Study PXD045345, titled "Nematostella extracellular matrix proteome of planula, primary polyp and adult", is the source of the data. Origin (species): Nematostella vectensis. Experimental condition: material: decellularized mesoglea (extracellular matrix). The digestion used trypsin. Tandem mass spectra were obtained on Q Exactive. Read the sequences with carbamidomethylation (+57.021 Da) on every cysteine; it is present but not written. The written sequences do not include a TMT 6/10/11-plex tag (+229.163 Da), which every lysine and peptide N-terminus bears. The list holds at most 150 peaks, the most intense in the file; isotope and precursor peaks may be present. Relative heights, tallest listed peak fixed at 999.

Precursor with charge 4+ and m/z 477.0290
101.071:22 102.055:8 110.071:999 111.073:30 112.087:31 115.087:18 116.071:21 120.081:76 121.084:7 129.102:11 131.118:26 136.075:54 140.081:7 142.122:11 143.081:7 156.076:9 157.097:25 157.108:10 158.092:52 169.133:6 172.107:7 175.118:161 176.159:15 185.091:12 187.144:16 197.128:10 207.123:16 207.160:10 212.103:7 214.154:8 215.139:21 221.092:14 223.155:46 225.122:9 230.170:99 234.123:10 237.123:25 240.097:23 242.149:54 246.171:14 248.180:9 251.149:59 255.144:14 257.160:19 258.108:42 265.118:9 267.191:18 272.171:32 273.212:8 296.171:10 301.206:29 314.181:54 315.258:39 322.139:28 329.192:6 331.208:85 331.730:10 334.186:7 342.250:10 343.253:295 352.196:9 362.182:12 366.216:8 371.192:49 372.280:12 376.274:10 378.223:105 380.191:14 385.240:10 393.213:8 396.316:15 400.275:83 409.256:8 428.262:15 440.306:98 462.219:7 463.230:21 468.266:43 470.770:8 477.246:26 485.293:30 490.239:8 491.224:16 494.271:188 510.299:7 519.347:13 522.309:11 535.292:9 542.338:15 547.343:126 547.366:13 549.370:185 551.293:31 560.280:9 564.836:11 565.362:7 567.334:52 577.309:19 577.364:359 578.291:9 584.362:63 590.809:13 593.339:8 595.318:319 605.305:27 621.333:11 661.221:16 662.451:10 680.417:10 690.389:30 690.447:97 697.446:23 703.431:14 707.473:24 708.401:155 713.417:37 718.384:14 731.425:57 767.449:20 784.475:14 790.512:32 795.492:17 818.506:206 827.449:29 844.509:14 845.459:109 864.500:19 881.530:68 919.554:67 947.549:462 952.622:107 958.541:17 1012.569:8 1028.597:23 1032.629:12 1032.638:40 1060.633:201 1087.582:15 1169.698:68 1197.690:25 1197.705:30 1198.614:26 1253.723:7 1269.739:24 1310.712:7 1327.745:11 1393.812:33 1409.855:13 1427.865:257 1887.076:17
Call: LPHLQELHLTYGVR
Confidence: confident, 99%
Modifications: only the fixed ones
Error: +1.8 ppm
Explained intensity: 72%
Backbone bonds with an ion: 12 of 13
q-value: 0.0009
From protein: T-complex-associated testis-expressed protein 1 (NEMVEDRAFT_v1g163817, A7RXD7)
Location: 201-214
Organism: Nematostella vectensis
Residues whose order the peaks leave open: G12-V13
Fragment ions:
101.07	imm Q
102.06	imm E
110.07	imm H
111.07	imm H 13C
112.09	imm R-17
129.10	internal-GV-28
136.08	imm Y
157.10	internal-GV
157.11	y1-18
158.09	y1-17
175.12	y1
187.14	internal-LT-28
197.13	internal-LT-18
214.15	internal-LQ-28
215.14	internal-LT
221.09	internal-YG
223.16	internal-HL-28
230.17	tag ion
237.12	internal-TY-28
240.10	internal-QE-18
242.15	internal-LQ
251.15	internal-HL
257.16	y2-17
258.11	internal-QE
265.12	internal-TY
314.18	y3-17
315.26	a1
322.14	internal-TYG
331.21	y3
334.19	internal-HLT-18
343.25	b1
352.20	internal-HLT
362.18	internal-ELH-18
371.19	internal-LQE
380.19	internal-ELH
440.31	b2
470.77	y8-18^2
494.27	y4
522.31	b7-17^2
535.29	y9-18^2
549.37	a3
577.31	y5-18
577.36	b3
578.29	y5-17
595.32	y5
605.31	internal-PHLQE
662.45	a4
690.39	y6-18
690.45	b4
708.40	y6
718.38	internal-PHLQEL
790.51	a5
818.51	b5
827.45	y7-18
845.46	y7
919.55	a6
947.55	b6
958.54	y8
1032.64	a7
1060.63	b7
1087.58	y9
1169.70	a8
1197.69	b8
1198.61	y10-17
1310.71	y11-18
1393.81	b10-18